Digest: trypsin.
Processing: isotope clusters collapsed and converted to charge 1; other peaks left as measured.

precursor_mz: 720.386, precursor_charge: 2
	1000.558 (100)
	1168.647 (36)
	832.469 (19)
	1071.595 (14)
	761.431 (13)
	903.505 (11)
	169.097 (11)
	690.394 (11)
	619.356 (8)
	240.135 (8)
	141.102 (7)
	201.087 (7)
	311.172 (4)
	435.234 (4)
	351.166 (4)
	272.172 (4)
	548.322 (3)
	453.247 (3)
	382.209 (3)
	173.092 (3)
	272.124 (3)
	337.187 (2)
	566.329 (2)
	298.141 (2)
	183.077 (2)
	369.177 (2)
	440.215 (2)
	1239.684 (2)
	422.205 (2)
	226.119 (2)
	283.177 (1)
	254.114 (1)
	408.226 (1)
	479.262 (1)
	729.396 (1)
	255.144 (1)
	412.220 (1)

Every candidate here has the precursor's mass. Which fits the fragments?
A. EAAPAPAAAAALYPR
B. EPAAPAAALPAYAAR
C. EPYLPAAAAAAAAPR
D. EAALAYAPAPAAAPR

Answer: A
Number of matched b and y ions: 16 for A, 6 for B, 1 for C and 5 for D.

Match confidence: high
What each peak is: 272.172 = y2, 435.234 = y3, 548.322 = y4, 619.356 = y5, 690.394 = y6, 761.431 = y7, 832.469 = y8, 903.505 = y9, 1000.558 = y10, 1071.595 = y11, 1168.647 = y12, 1239.684 = y13, 201.087 = b2, 272.124 = b3, 369.177 = b4, 440.215 = b5, 255.144 = y2-17, 408.226 = y8-17^2+, 183.077 = b2-18, 254.114 = b3-18, 351.166 = b4-18, 422.205 = b5-18, 173.092 = a2, 412.220 = a5, 141.102 = internal AP-28, 169.097 = internal AP, 240.135 = internal AAP, 311.172 = internal AAPA, 337.187 = internal APAP, 382.209 = internal PAAAA, 453.247 = internal PAAAAA, 479.262 = internal PAPAAA